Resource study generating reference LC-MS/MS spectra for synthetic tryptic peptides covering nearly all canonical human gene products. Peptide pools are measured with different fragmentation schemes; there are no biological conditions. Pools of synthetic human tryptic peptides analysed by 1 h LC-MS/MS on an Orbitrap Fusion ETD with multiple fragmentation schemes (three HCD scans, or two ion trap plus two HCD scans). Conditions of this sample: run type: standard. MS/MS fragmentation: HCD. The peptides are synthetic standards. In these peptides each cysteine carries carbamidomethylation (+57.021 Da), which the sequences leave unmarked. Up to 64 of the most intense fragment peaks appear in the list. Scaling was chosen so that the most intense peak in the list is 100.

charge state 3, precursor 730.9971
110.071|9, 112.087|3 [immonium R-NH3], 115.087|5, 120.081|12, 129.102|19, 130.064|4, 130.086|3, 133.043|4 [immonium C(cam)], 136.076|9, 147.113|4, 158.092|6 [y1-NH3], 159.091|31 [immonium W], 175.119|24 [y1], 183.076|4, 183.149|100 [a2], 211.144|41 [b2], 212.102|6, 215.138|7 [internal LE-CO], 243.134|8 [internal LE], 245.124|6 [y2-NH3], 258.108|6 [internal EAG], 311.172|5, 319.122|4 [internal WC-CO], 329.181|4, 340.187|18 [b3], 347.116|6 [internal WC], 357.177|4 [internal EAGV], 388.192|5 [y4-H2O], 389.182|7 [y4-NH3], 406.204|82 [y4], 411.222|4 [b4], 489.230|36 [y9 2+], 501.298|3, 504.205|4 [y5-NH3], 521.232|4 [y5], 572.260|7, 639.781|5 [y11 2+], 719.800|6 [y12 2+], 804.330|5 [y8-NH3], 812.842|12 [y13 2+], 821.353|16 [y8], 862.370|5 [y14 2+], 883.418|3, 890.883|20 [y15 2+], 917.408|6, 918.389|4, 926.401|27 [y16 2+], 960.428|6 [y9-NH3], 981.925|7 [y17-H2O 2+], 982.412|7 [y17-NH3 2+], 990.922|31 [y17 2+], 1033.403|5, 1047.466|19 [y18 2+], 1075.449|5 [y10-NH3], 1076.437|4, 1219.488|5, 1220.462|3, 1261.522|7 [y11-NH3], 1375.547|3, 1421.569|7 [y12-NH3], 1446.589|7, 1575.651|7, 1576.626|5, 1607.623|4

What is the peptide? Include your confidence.
1) PLEAGVWCWDRGGWDGSSR, probability 99%

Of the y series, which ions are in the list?
y1, y4, y5, y8, y9, y11, y12, y13, y14, y15, y16, y17 and y18.

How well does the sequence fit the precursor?
Since the calculated m/z is 730.9973, the error works out to -0.3 ppm.

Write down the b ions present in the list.
b2, b3 and b4.